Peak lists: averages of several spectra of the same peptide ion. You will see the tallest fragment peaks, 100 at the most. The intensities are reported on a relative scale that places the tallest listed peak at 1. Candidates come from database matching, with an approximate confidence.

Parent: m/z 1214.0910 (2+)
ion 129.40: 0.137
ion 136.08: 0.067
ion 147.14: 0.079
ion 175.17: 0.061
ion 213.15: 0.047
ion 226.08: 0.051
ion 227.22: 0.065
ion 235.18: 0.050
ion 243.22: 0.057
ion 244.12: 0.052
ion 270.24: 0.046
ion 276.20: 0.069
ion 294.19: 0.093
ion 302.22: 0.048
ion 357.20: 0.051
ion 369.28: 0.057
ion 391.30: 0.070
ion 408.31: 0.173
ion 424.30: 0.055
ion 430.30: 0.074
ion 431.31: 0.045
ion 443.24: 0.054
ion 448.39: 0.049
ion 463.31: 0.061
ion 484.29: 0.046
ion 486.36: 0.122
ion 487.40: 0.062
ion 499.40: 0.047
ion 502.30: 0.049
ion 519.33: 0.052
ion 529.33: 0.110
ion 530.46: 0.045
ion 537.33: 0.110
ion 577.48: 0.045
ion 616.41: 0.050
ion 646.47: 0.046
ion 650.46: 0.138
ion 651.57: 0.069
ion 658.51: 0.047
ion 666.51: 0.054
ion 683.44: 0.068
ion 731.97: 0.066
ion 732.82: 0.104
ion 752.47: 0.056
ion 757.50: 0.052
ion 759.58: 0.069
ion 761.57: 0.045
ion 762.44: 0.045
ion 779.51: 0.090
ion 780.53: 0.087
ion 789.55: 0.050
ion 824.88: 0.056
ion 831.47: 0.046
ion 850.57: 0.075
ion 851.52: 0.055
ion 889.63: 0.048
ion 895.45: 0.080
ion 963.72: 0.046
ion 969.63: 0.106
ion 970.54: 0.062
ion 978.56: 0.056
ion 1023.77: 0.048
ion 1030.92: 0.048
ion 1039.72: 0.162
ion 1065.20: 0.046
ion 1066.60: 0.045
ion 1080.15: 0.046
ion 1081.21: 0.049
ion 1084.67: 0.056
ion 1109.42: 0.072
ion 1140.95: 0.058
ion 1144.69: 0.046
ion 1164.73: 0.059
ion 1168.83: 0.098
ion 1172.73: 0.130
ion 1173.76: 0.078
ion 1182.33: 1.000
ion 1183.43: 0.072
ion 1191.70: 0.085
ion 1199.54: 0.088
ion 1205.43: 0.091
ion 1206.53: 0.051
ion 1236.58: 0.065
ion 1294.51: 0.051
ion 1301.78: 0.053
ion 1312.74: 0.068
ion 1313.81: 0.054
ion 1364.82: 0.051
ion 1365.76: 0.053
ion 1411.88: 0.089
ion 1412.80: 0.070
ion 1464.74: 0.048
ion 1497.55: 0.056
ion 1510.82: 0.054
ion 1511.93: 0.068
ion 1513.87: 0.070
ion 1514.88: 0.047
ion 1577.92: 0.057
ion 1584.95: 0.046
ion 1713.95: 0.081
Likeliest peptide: M(+15.99)SDLIYRPEDEVLAELENFK (confidence 0.99)
Modifications: oxidation on M1
Elemental formula: C107H167N25O37S
Calculated mass: 2426.1675 Da
Order taken from the database: M1-S2, I5-R7, P8-D10
Assignments: Imm-Y (136.08), y1 (147.14), b2 (235.18), y2-H2O (276.20), y2 (294.19), y3-NH3 (391.30), y3 (408.31), b4 (463.31), y4-H2O (519.33), y4 (537.33), y5 (650.46), y5 iso1 (651.57), b12++ (732.82), y6 (779.51), y7 (850.57), b7 (895.45), y8 (963.72), y17++ (1039.72), y10 (1191.70), precursor-H2O++ (1205.43), b10 (1236.58), b11 (1365.76), b12 (1464.74), b13 (1577.92)

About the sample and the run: Sample source (organism): Zea mays. Fragmentation type: HCD. Fragment masses are of low resolution, good to about 0.5 m/z.